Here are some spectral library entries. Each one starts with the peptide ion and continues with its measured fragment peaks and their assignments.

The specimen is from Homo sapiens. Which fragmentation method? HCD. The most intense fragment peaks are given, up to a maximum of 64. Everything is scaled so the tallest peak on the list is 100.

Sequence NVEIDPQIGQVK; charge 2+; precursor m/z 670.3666
102.055=6 [Imm-E] 110.072=3 120.081=4 127.087=7
129.102=5 [y_1-H2O] 133.043=3 141.102=9 147.113=4 [y_1]
169.097=13 175.119=7 186.124=87 [a_2] 187.108=3
197.092=5 [b_2-NH3] 197.129=4 201.124=4 [internal VE-CO] 209.287=9
214.119=48 [b_2] 215.139=4 225.124=4 226.119=9 [internal PQ]
229.119=7 [internal VE] 246.181=3 [y_2] 284.124=3 298.140=2
326.134=4 [b_3-NH3] 339.203=4 [internal PQI] 340.151=4 341.146=3 [internal DPQ]
343.162=31 [b_3] 364.730=31 385.232=7 [y_7 2+] 427.184=4
431.262=21 [y_4] 454.229=4 [internal IDPQ] 457.762=10 467.214=3
522.284=2 524.282=5 [internal PQIGQ] 544.346=14 [y_5] 598.343=5
615.310=3 623.352=7 [internal PQIGQV] 639.309=3 661.846=7 [precursor-NH3 2+]
662.337=3 672.403=3 [y_6] 686.345=4 696.358=2
711.427=3 738.378=4 752.434=3 [y_7-NH3] 769.457=100 [y_7]
795.904=4 826.453=5 884.484=24 [y_8] 897.490=4
914.457=4 946.471=3 997.569=17 [y_9] 1108.604=6 [y_10-H2O]
1126.611=31 [y_10] 1166.576=3 1184.589=5 1235.665=3
Match confidence: 99%

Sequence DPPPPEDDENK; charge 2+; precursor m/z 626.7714
102.055=4 [Imm-E] 125.072=2 126.055=11 127.583=2
129.103=19 [y_1-H2O] 130.086=4 [y_1-NH3] 147.113=5 [y_1] 167.080=2
169.944=2 171.076=4 185.092=70 [a_2] 195.113=8 [internal PP]
196.061=17 213.087=54 [b_2] 226.118=4 231.096=4
250.120=3 252.679=2 261.155=5 [y_2] 292.130=22 [b_3-H2O]
310.140=26 [b_3] 347.187=2 390.200=3 [y_3] 401.235=2
423.677=11 [y_7 2+] 472.204=65 [y_8 2+] 505.225=4 [y_4] 520.730=100 [y_9 2+]
536.230=4 566.910=4 569.255=17 [y_10 2+] 609.255=4
617.767=3 [precursor-H2O 2+] 620.252=3 [y_5] 633.264=3 639.253=3
651.256=10 739.878=3 749.285=3 780.291=3
798.290=4 846.341=37 [y_7] 895.338=4 925.376=3
943.401=68 [y_8] 1022.428=3 1023.437=4 1040.451=83 [y_9]
Match confidence: 99%

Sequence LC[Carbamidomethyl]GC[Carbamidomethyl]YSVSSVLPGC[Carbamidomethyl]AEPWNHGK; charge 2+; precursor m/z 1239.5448
129.103=3 [y_1-H2O] 136.076=3 [Imm-Y] 138.055=4 175.120=2
201.124=3 204.087=3 204.135=3 [y_2] 222.537=3
229.119=3 256.129=3 [internal SVS-H2O] 262.032=4 274.140=3 [internal SVS]
341.194=6 [y_3] 397.210=3 425.095=4 455.237=5 [y_4]
490.144=6 494.117=9 512.129=4 515.193=5 [internal PGC[Carbamidomethyl]AE]
535.243=2 [internal PWNH] 593.186=12 611.197=4 625.212=4
626.781=4 [y_11 2+] 653.207=4 658.230=4 694.233=2
698.228=2 720.363=2 721.345=4 [y_6-NH3] 722.230=9
738.369=46 [y_6] 740.240=8 793.305=4 811.314=3
821.296=12 839.307=7 849.403=3 [y_7-H2O] 866.317=4
867.411=3 [y_7] 908.325=4 912.368=3 926.338=5
938.452=5 [y_8] 977.350=7 995.363=4 1013.377=3
1049.426=7 1076.420=5 1094.429=9 1112.445=2
1155.500=8 [y_10] 1207.511=3 1225.522=3 1234.550=4 [y_11-H2O]
1235.532=10 [y_11-NH3] 1252.556=100 [y_11] 1347.621=3 [y_12-H2O] 1348.624=4 [y_12-NH3]
1365.640=26 [y_12] 1464.709=6 [y_13] 1551.742=7 [y_14] 1638.773=10 [y_15]
Match confidence: 90%

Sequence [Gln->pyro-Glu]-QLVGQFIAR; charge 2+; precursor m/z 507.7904
101.071=8 [Imm-Q] 112.087=2 [Imm-R-NH3] 114.066=2 115.086=1
116.071=2 120.081=6 [Imm-F] 129.066=4 129.102=4 [internal VG-CO]
130.086=1 141.065=3 147.112=1 157.097=10 [internal VG]
157.108=2 [y_1-H2O] 158.092=6 [y_1-NH3] 169.061=6 173.128=2
174.124=9 175.119=34 [y_1] 185.128=1 [internal IA] 186.087=17 [internal GQ]
186.123=3 197.128=16 [a_2] 199.180=2 214.118=9
225.123=6 [b_2] 229.129=9 [y_2-NH3] 231.113=2 233.164=5 [internal FI-CO]
246.156=38 [y_2] 257.160=2 261.159=3 [internal FI] 276.133=2 [internal QF]
285.155=15 [internal VGQ] 288.134=3 296.196=15 [a_3] 299.207=2
308.681=9 316.128=2 324.191=23 [b_3] 327.202=5
328.678=1 329.172=2 333.155=8 [internal GQF] 337.684=1 [y_6-NH3 2+]
342.214=3 [y_3-NH3] 359.239=30 [y_3] 372.191=1 381.213=7 [b_4]
387.208=1 398.240=5 [internal LVGQ] 401.222=2 446.238=2 [internal GQFI]
489.280=4 [y_4-NH3] 503.293=3 574.330=11 616.353=2
617.341=7 [y_5-NH3] 634.366=17 [y_5] 656.344=6 [b_6] 674.361=20 [y_6-NH3]
687.414=8 691.387=100 [y_6] 790.457=8 [y_7] 800.500=2
Match confidence: 99%

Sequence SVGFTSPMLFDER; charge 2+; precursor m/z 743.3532
120.081=24 [Imm-F] 129.102=18 130.086=4 136.076=5
147.113=13 155.081=5 159.113=77 [a_2] 167.055=4
171.077=4 173.128=5 175.119=18 [y_1] 177.102=20 [internal GF-CO]
185.091=5 [internal SP] 187.108=41 [b_2] 201.123=7 205.096=7 [internal GF]
215.139=4 226.119=12 [b_3-H2O] 226.155=14 244.129=41 [b_3]
244.165=74 270.108=18 288.133=6 [internal GFT-H2O] 299.062=13
301.061=6 304.161=50 [y_2] 306.145=5 [internal GFT] 327.129=4
348.154=5 357.247=4 363.202=17 375.164=12
419.186=11 [y_3] 428.176=5 434.223=4 444.282=15
450.263=4 454.222=13 [y_7 2+] 456.172=26 557.365=6
566.256=11 [y_4] 603.240=7 643.304=6 656.434=6
679.343=7 [y_5] 702.313=13 735.391=5 785.477=12
810.382=6 [y_6] 831.350=19 839.393=14 884.539=7
907.433=100 [y_7] 930.423=18 931.439=5 964.970=5
994.460=51 [y_8] 1025.509=4 1031.607=19 1043.510=4
1095.510=75 [y_9] 1112.508=5 1299.604=41 [y_11] 1389.723=5
Match confidence: 99%

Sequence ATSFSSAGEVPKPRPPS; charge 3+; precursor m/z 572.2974
100.076=20 101.072=11 110.061=8 110.072=17
120.081=35 [Imm-F] 127.087=11 129.103=31 130.087=6
133.043=6 136.076=13 143.118=10 145.097=24 [a_2]
147.113=9 155.082=21 [b_2-H2O] 159.113=12 171.113=18
173.093=18 [b_2] 175.119=20 185.165=12 187.108=13
199.072=8 199.108=10 207.113=33 [internal SF-CO] 213.160=7
222.073=10 224.103=6 226.119=5 226.156=13 [internal PK]
235.108=10 [internal SF] 242.114=19 [b_3-H2O] 258.109=7 [internal AGE] 284.198=11
298.140=16 300.156=6 [y_3] 312.677=6 316.152=13
357.698=11 372.201=7 389.733=12 [y_7 2+] 426.247=11
432.174=6 439.268=6 [y_8 2+] 508.933=7 529.291=6
532.299=8 [y_10 2+] 553.311=32 [y_5] 567.817=13 [y_11 2+] 611.334=21 [y_12 2+]
624.348=21 654.850=44 [y_13 2+] 689.345=9 714.390=66
728.384=17 [y_14 2+] 743.395=12 760.383=13 771.900=22 [y_15 2+]
772.402=25 [y_15 2+ isotope] 778.458=100 [y_7] 822.446=11 827.477=10
859.452=8 877.530=11 [y_8] 972.533=6 1063.593=11 [y_10]
Match confidence: 99%